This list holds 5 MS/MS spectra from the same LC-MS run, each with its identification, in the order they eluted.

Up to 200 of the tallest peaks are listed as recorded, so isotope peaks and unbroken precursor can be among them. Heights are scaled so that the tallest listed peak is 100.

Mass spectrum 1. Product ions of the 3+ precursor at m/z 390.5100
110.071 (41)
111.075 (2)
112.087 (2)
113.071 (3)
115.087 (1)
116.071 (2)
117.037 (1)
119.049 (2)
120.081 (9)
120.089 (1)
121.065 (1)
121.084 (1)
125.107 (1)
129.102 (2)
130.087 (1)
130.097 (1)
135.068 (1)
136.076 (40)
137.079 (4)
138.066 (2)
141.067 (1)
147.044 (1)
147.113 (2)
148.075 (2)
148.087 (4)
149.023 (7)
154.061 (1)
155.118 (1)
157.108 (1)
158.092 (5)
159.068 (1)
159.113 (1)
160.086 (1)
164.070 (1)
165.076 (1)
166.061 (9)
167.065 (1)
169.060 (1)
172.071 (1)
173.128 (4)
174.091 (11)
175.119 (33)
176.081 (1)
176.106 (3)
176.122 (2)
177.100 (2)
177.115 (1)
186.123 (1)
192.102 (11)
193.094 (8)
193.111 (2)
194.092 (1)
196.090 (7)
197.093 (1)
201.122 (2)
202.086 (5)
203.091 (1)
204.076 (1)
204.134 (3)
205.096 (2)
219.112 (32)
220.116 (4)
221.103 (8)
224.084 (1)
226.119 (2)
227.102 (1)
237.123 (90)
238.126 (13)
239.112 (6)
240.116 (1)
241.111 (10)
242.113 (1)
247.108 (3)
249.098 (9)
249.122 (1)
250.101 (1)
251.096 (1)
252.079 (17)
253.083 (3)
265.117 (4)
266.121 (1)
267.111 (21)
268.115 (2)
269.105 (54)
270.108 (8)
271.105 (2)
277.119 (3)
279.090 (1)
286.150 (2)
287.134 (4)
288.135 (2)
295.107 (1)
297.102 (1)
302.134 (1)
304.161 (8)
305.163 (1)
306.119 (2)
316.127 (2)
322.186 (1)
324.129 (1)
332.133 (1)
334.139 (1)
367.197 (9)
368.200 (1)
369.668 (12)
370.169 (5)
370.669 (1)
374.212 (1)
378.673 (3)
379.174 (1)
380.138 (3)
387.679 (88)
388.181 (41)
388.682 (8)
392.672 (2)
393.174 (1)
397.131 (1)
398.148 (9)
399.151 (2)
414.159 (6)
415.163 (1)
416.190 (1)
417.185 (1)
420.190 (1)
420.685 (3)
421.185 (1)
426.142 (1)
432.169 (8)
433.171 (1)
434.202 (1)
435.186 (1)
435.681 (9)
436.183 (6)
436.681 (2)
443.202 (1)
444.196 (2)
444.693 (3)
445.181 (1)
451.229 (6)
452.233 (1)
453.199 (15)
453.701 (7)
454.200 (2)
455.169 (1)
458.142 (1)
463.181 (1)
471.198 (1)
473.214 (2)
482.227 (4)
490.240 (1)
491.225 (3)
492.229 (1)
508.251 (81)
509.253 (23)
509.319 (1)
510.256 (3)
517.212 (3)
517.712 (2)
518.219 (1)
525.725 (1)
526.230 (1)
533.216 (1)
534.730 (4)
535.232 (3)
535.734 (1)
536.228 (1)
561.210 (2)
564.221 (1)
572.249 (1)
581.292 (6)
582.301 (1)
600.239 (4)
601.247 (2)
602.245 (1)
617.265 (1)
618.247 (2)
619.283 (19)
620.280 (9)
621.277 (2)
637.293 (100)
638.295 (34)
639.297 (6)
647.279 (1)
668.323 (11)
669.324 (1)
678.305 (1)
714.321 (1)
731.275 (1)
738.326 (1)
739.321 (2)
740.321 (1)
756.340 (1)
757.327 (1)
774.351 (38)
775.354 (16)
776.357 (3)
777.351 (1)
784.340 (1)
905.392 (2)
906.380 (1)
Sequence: TYMHEGFER, probability 0.90
Modified residues: none
Calculated monoisotopic mass: 1168.4971 Da
Precursor error: +9.4 ppm
Protein match: Anthrax toxin receptor 1 (ANTXR1, Q9H6X2)
Taxon: Homo sapiens
Order not fixed by the main ion series: none
Fragment annotation:
110.071	imm(H)
111.075	imm(H) 13C
112.087	imm(R-17)
120.081	imm(F)
121.084	imm(F) 13C
136.076	imm(Y)
137.079	imm(Y) 13C
157.108	y1-18
158.092	y1-17
175.119	y1
176.122	y1 13C
205.096	internal GF
226.119	y3^2
237.123	a2
238.126	a2 13C
241.111	internal MH-28
242.113	internal MH-28 13C
247.108	b2-18
249.122	internal FE-28
265.117	b2
266.121	b2 13C
267.111	b4^2
269.105	internal MH
270.108	internal MH 13C
277.119	internal FE
286.150	y2-18
287.134	y2-17
304.161	y2
305.163	y2 13C
306.119	internal HEG-18
316.127	internal EGF-18
324.129	internal HEG
334.139	internal EGF
378.673	y6-18^2
379.174	y6-18^2 13C
380.138	internal MHE-18
387.679	y6^2
388.181	y6^2 13C
388.682	y6^2 13C2
398.148	internal MHE
399.151	internal MHE 13C
432.169	internal YMH
433.171	internal YMH 13C
434.202	y3-17
444.196	y7-18^2
451.229	y3
452.233	y3 13C
453.199	y7^2
453.701	y7^2 13C
454.200	y7^2 13C2
455.169	internal MHEG
463.181	internal EGFE
471.198	internal HEGF
490.240	y4-18
491.225	y4-17
492.229	y4-17 13C
508.251	y4
509.253	y4 13C
510.256	y4 13C2
525.725	y8-18^2
526.230	y8-18^2 13C
533.216	b4
534.730	y8^2
535.232	y8^2 13C
535.734	y8^2 13C2
561.210	internal YMHE
619.283	y5-18
637.293	y5
638.295	y5 13C
639.297	y5 13C2
756.340	y6-18
757.327	y6-17
774.351	y6
775.354	y6 13C
776.357	y6 13C2
905.392	y7

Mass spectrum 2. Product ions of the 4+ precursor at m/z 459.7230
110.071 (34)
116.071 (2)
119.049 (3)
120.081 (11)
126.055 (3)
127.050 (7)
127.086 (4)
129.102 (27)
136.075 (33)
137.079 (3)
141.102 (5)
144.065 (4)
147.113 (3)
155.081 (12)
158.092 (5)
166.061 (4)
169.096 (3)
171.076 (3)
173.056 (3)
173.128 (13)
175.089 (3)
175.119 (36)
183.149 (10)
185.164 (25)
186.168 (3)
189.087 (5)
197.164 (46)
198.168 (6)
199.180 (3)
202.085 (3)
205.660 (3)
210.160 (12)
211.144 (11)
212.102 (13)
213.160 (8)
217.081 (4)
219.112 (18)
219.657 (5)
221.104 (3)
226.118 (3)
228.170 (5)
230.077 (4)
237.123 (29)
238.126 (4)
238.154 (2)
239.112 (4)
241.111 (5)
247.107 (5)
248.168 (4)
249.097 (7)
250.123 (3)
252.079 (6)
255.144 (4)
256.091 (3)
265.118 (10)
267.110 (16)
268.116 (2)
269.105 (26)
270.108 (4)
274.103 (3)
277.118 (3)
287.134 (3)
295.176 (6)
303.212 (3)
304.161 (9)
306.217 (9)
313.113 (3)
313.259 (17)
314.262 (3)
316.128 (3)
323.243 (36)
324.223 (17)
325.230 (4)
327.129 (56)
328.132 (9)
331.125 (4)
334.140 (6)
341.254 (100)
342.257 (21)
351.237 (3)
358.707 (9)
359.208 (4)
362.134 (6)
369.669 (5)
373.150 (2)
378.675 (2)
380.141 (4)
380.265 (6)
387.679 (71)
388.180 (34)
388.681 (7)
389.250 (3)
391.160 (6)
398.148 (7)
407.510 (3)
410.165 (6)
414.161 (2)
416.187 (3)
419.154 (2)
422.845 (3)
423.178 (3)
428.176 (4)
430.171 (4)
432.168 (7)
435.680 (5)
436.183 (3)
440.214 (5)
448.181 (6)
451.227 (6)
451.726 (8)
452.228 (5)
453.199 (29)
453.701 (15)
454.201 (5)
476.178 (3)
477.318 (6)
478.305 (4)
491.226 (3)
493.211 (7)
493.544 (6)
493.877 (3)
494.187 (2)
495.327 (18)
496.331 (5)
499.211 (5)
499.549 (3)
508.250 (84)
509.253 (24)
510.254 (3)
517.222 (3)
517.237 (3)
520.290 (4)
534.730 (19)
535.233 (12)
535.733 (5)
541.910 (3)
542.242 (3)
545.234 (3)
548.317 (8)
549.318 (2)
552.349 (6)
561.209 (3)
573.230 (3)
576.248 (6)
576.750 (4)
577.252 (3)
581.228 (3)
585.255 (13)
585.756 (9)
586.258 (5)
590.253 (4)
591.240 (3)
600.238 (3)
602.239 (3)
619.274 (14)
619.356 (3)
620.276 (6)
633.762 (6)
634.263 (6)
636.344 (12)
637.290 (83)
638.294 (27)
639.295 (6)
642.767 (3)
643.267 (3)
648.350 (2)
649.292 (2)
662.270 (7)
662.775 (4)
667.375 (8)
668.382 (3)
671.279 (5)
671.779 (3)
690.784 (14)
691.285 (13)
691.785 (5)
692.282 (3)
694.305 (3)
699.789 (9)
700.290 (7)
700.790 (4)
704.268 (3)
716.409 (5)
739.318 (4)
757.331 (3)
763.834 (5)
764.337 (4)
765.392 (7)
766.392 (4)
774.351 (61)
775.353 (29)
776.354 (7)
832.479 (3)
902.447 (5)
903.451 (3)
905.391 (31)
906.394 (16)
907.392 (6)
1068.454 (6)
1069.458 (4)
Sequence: KVLPGGDTYMHEGFER, probability 0.99
Modified residues: none
Calculated monoisotopic mass: 1834.8672 Da
Precursor error: -2.4 ppm
Protein match: Anthrax toxin receptor 1 (ANTXR1, Q9H6X2)
Taxon: Homo sapiens
Order not fixed by the main ion series: K1-V2
Fragment annotation:
110.071	imm(H)
120.081	imm(F)
127.086	internal PG-28
136.075	imm(Y)
137.079	imm(Y) 13C
155.081	internal PG
158.092	y1-17
173.056	internal GD
175.119	y1
185.164	internal VL-28
186.168	internal VL-28 13C
189.087	internal DT-28
210.160	b2-18
211.144	b2-17
212.102	internal PGG
213.160	internal VL
217.081	internal DT
219.657	b4^2
226.118	y3^2
228.170	b2
230.077	internal GGD
237.123	internal TY-28
238.126	internal TY-28 13C
239.112	internal HE-28
241.111	internal MH-28
247.107	internal TY-18
248.168	b5^2
249.097	internal HE-18
256.091	internal GDT-18
265.118	internal TY
267.110	internal HE
269.105	internal MH
270.108	internal MH 13C
274.103	internal GDT
277.118	internal FE
287.134	y2-17
304.161	y2
313.259	a3
314.262	a3 13C
316.128	internal EGF-18
323.243	b3-18
324.223	b3-17
325.230	b3-17 13C
327.129	internal PGGD
328.132	internal PGGD 13C
331.125	internal GGDT
334.140	internal EGF
341.254	b3
342.257	b3 13C
362.134	internal DTY-18
378.675	y6-18^2
380.141	internal DTY
387.679	y6^2
388.180	y6^2 13C
388.681	y6^2 13C2
398.148	internal MHE
428.176	internal PGGDT
432.168	internal YMH
451.227	y3
453.199	y7^2
453.701	y7^2 13C
454.201	y7^2 13C2
477.318	b5-18
478.305	b5-17
491.226	y4-17
495.327	b5
496.331	b5 13C
499.211	y13^3
499.549	y13^3 13C
508.250	y4
509.253	y4 13C
510.254	y4 13C2
534.730	y8^2
535.233	y8^2 13C
535.733	y8^2 13C2
552.349	b6
561.209	internal YMHE
576.248	y9-18^2
576.750	y9-18^2 13C
577.252	y9-18^2 13C2
585.255	y9^2
585.756	y9^2 13C
586.258	y9^2 13C2
591.240	internal PGGDTY
633.762	y10-18^2
634.263	y10-18^2 13C
637.290	y5
638.294	y5 13C
639.295	y5 13C2
642.767	y10^2
643.267	y10^2 13C
662.270	y11-18^2
662.775	y11-18^2 13C
667.375	b7
668.382	b7 13C
671.279	y11^2
671.779	y11^2 13C
690.784	y12-18^2
691.285	y12-18^2 13C
691.785	y12-18^2 13C2
692.282	y12-18^2 13C3
699.789	y12^2
700.290	y12^2 13C
700.790	y12^2 13C2
757.331	y6-17
774.351	y6
775.353	y6 13C
776.354	y6 13C2
905.391	y7
906.394	y7 13C
907.392	y7 13C2
1068.454	y8
1069.458	y8 13C

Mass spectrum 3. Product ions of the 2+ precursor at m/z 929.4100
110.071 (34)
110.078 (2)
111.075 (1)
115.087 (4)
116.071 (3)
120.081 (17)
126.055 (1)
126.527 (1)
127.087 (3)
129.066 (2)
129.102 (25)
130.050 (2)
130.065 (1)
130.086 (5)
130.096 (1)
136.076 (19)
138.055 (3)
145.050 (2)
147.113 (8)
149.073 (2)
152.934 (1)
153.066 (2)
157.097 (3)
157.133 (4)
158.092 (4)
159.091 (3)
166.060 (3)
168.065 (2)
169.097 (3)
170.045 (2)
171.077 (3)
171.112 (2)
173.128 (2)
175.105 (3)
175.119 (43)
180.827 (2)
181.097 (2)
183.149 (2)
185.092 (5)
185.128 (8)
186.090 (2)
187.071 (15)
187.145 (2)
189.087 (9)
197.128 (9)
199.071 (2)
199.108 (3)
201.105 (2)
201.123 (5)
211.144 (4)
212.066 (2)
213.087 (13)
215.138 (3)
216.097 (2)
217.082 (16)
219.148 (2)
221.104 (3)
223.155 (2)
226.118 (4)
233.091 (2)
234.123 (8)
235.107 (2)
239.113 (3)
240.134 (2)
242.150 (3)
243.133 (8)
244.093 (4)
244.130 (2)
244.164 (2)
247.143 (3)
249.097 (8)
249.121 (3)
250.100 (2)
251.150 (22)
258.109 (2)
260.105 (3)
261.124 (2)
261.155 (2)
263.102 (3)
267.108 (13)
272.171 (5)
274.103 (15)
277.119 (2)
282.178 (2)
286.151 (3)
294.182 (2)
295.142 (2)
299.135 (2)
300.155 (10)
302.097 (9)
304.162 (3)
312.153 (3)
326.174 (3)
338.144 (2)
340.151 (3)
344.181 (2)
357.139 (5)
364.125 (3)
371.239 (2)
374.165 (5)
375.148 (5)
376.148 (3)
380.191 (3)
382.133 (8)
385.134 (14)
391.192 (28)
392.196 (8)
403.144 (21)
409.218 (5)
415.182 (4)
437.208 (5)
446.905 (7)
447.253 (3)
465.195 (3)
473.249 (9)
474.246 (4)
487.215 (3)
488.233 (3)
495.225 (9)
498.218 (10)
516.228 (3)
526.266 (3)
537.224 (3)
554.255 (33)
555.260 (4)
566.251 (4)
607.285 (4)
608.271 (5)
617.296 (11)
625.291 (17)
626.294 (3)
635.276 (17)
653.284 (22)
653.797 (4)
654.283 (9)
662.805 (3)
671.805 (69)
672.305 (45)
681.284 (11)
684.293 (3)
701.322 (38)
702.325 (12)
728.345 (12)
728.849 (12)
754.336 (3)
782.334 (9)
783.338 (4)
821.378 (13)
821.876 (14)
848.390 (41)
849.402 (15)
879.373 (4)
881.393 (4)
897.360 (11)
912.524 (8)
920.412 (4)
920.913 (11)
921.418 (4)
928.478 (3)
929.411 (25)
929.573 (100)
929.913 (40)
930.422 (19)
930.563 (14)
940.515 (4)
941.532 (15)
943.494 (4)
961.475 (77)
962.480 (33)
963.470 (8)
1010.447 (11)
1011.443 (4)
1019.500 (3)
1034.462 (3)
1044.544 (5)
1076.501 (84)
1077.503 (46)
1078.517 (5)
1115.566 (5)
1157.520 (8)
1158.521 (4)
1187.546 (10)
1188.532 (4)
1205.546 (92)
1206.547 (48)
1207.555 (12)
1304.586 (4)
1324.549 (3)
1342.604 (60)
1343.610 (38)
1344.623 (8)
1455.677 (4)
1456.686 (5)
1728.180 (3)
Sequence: TDGELHEDLFFYSER, probability 0.90
Modified residues: none
Calculated monoisotopic mass: 1856.8217 Da
Precursor error: -8.7 ppm
Protein match: Anthrax toxin receptor 1 (ANTXR1, Q9H6X2)
Taxon: Homo sapiens
Order not fixed by the main ion series: T1-D2
Fragment annotation:
110.071	imm(H)
111.075	imm(H) 13C
120.081	imm(F)
136.076	imm(Y)
158.092	y1-17
175.119	y1
187.071	internal GE
189.087	a2
199.071	b2-18
215.138	internal EL-28
217.082	b2
223.155	internal LH-28
239.113	internal HE-28
243.133	internal EL
249.097	internal HE-18
250.100	internal HE-18 13C
251.150	internal LH
267.108	internal HE
274.103	b3
286.151	y2-18
295.142	internal FF
300.155	internal GEL
302.097	internal DGE
304.162	y2
364.125	internal HED-18
374.165	y3-17
375.148	a4
380.191	internal ELH
382.133	internal HED
385.134	b4-18
391.192	y3
392.196	y3 13C
403.144	b4
415.182	internal DGEL
488.233	a5
498.218	b5-18
516.228	b5
537.224	y4-17
554.255	y4
555.260	y4 13C
625.291	a6
626.294	a6 13C
635.276	b6-18
653.284	b6
654.283	b6 13C
662.805	y10-18^2
671.805	y10^2
672.305	y10^2 13C
684.293	y5-17
701.322	y5
702.325	y5 13C
728.345	y11^2
728.849	y11^2 13C
754.336	a7
782.334	b7
783.338	b7 13C
821.378	y13^2
821.876	y13^2 13C
848.390	y6
897.360	b8
920.412	p-18^2
929.411	p^2
929.913	p^2 13C
930.422	p^2 13C2
961.475	y7
962.480	y7 13C
1010.447	b9
1011.443	b9 13C
1076.501	y8
1077.503	y8 13C
1187.546	y9-18
1205.546	y9
1206.547	y9 13C
1207.555	y9 13C2
1304.586	b11
1342.604	y10
1343.610	y10 13C
1344.623	y10 13C2
1455.677	y11
1456.686	y11 13C

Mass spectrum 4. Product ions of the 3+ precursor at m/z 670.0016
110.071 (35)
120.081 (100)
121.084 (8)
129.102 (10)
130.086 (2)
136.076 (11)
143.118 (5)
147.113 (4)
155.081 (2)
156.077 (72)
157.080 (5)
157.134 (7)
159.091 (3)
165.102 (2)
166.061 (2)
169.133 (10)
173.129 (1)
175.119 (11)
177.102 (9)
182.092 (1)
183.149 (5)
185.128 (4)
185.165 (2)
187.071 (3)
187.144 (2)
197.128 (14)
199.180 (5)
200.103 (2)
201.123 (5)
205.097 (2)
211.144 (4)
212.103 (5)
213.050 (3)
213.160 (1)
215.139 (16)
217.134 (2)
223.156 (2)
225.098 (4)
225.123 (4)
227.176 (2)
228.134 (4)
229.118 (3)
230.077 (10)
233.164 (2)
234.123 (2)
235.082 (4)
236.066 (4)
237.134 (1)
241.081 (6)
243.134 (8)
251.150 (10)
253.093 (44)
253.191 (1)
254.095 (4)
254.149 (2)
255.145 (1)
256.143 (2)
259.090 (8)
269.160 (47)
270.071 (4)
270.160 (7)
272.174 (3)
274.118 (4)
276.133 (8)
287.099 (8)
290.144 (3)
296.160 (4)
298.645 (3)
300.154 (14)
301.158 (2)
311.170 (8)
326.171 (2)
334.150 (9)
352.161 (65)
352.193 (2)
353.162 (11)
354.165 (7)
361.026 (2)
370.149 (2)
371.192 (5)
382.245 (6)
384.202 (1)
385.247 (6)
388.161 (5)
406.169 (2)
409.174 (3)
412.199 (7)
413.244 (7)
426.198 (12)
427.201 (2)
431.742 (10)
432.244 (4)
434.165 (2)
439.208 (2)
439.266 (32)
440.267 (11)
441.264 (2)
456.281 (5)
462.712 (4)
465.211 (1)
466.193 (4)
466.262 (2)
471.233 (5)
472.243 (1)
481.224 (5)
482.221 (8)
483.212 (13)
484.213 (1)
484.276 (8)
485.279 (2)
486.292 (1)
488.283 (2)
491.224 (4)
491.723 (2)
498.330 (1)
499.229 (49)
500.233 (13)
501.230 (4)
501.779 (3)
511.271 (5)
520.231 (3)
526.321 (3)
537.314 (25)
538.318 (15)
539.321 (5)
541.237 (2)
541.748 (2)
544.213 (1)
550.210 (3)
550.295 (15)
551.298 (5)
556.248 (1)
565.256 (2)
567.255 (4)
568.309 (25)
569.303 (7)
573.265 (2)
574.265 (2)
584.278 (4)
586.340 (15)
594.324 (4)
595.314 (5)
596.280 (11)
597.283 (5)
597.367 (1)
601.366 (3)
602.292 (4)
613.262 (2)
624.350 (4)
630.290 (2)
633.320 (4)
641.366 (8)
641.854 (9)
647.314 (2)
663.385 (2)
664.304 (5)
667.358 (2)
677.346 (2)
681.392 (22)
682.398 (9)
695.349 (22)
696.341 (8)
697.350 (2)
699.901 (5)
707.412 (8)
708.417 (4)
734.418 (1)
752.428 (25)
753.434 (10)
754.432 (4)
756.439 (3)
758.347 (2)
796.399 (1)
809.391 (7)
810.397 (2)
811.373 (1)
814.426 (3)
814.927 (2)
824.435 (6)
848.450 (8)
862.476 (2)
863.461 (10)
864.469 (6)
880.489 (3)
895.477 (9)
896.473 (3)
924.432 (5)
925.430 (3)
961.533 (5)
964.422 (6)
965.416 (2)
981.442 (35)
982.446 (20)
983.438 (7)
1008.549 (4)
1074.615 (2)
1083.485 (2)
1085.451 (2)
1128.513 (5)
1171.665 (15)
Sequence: DHVFPVNDGFQALQ(+0.98)GIIH, probability 0.99
Modified residues: deamidation on Q14
Calculated monoisotopic mass: 2006.9850 Da
Precursor error: -1.0 ppm
Protein match: Anthrax toxin receptor 1 (ANTXR1, Q9H6X2)
Taxon: Homo sapiens
Order not fixed by the main ion series: D1-H2
Fragment annotation:
110.071	imm(H)
120.081	imm(F)
121.084	imm(F) 13C
156.077	y1
157.080	y1 13C
157.134	internal AL-28
169.133	internal PV-28
177.102	internal GF-28
185.128	internal AL
187.071	internal Q(+0.98)G
197.128	internal PV
199.180	internal II-28
200.103	internal QA
205.097	internal GF
215.139	internal LQ(+0.98)-28
225.098	a2
227.176	internal II
230.077	internal ND
235.082	b2-18
237.134	internal HV
243.134	internal LQ(+0.98)
251.150	y2-18
253.093	b2
254.095	b2 13C
269.160	y2
276.133	internal FQ
287.099	internal NDG
298.645	b5^2
300.154	internal LQ(+0.98)G
301.158	internal LQ(+0.98)G 13C
311.170	internal PVN
334.150	b3-18
352.161	b3
353.162	b3 13C
371.192	internal ALQ(+0.98)G
382.245	y3
384.202	internal HVF
426.198	internal PVND
427.201	internal PVND 13C
434.165	internal NDGF
439.266	y4
440.267	y4 13C
462.712	b8^2
471.233	a4
481.224	b4-18
482.221	b9-18^2
491.224	b9^2
491.723	b9^2 13C
499.229	b4
500.233	b4 13C
556.248	b10-17^2
568.309	y5
596.280	b5
597.283	b5 13C
630.290	internal PVNDGF
664.304	b12^2
667.358	a6
677.346	b6-18
681.392	y6
682.398	y6 13C
695.349	b6
752.428	y7
753.434	y7 13C
754.432	y7 13C2
809.391	b7
810.397	b7 13C
863.461	y8-17
864.469	y8-17 13C
880.489	y8
964.422	b9-17
981.442	b9
982.446	b9 13C
1128.513	b10

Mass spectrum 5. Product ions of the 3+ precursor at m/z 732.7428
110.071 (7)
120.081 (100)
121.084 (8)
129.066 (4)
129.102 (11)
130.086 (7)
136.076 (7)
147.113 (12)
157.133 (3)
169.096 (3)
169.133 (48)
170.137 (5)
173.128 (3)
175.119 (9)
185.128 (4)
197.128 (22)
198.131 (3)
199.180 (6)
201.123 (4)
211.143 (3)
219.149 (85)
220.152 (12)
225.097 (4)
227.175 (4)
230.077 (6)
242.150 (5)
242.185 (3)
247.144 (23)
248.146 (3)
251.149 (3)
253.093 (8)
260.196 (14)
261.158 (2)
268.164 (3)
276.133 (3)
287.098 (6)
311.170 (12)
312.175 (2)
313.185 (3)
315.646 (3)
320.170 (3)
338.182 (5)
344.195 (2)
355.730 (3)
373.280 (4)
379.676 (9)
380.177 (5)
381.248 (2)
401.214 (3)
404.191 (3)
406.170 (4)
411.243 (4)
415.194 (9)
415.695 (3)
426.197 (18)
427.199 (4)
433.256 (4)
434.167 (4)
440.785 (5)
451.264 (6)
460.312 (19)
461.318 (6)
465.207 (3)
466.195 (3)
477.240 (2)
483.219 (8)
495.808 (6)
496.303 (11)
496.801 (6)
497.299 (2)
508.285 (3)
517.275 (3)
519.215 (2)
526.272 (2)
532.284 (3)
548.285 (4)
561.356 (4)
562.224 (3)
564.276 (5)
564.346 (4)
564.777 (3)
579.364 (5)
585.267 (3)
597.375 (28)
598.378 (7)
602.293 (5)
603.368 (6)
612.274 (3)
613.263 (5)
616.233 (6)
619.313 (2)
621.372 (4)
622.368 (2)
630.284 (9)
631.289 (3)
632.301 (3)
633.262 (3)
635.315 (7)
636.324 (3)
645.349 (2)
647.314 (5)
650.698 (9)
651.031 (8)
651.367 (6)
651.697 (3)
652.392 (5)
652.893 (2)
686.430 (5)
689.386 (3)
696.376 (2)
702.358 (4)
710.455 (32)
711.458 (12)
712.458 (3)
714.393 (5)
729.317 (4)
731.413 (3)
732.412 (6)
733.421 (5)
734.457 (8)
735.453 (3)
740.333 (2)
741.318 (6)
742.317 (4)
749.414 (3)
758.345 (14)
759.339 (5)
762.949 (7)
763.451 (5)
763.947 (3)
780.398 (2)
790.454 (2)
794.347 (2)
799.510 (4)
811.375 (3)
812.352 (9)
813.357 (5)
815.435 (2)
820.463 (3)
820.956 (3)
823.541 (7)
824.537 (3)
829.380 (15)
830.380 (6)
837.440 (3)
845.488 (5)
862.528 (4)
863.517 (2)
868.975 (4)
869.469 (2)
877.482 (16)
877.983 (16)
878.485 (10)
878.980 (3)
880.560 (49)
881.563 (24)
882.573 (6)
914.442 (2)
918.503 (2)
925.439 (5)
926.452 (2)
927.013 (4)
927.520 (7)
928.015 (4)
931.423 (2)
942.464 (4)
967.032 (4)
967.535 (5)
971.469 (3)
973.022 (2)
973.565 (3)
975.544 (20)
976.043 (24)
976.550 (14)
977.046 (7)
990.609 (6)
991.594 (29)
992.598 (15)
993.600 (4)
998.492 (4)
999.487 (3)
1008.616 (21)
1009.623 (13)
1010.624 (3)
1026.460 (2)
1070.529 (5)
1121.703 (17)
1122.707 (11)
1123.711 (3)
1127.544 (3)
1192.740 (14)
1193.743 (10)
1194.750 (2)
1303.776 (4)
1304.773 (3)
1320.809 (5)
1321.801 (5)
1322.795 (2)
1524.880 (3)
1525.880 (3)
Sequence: VFPVNDGFQALQGIIHSILK, probability 0.99
Modified residues: none
Calculated monoisotopic mass: 2195.2103 Da
Precursor error: -1.7 ppm
Protein match: Anthrax toxin receptor 1 (ANTXR1, Q9H6X2)
Taxon: Homo sapiens
Order not fixed by the main ion series: V1-F2, G7-F8
Fragment annotation:
110.071	imm(H)
120.081	imm(F)
121.084	imm(F) 13C
129.102	y1-18
130.086	y1-17
147.113	y1
157.133	internal AL-28
169.133	internal PV-28
170.137	internal PV-28 13C
173.128	internal SI-28
185.128	internal AL
197.128	internal PV
198.131	internal PV 13C
199.180	internal II-28
201.123	internal SI
219.149	a2
220.152	a2 13C
225.097	internal HS
227.175	internal II
230.077	internal ND
242.150	internal LQ
242.185	y2-18
247.144	b2
248.146	b2 13C
251.149	internal IH
260.196	y2
276.133	internal FQ
287.098	internal NDG
311.170	internal PVN
312.175	internal PVN 13C
313.185	internal QAL
320.170	internal IHS-18
338.182	internal IHS
344.195	b3
355.730	y6^2
373.280	y3
404.191	internal GFQA
426.197	internal PVND
427.199	internal PVND 13C
434.167	internal NDGF
440.785	y8^2
451.264	internal IIHS
460.312	y4
461.318	y4 13C
483.219	internal PVNDG
495.808	y9-18^2
496.303	y9-17^2
496.801	y9-17^2 13C
497.299	y9-17^2 13C2
561.356	y10^2
579.364	y5-18
597.375	y5
598.378	y5 13C
630.284	internal PVNDGF
631.289	internal PVNDGF 13C
650.698	y18^3
651.031	y18^3 13C
651.367	y18^3 13C2
651.697	y18^3 13C3
652.392	y12-17^2
652.893	y12-17^2 13C
710.455	y6
711.458	y6 13C
712.458	y6 13C2
762.949	y14^2
763.451	y14^2 13C
763.947	y14^2 13C2
820.463	y15^2
823.541	y7
824.537	y7 13C
877.482	y16^2
877.983	y16^2 13C
878.485	y16^2 13C2
878.980	y16^2 13C3
880.560	y8
881.563	y8 13C
882.573	y8 13C2
918.503	y17-17^2
927.013	y17^2
927.520	y17^2 13C
928.015	y17^2 13C2
967.032	y18-17^2
967.535	y18-17^2 13C
975.544	y18^2
976.043	y18^2 13C
976.550	y18^2 13C2
977.046	y18^2 13C3
990.609	y9-18
991.594	y9-17
992.598	y9-17 13C
993.600	y9-17 13C2
1008.616	y9
1009.623	y9 13C
1010.624	y9 13C2
1121.703	y10
1122.707	y10 13C
1123.711	y10 13C2
1192.740	y11
1193.743	y11 13C
1194.750	y11 13C2
1303.776	y12-17
1304.773	y12-17 13C
1320.809	y12
1321.801	y12 13C
1322.795	y12 13C2
1524.880	y14
1525.880	y14 13C

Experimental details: Organism of origin: Homo sapiens. How were the ions fragmented? By HCD.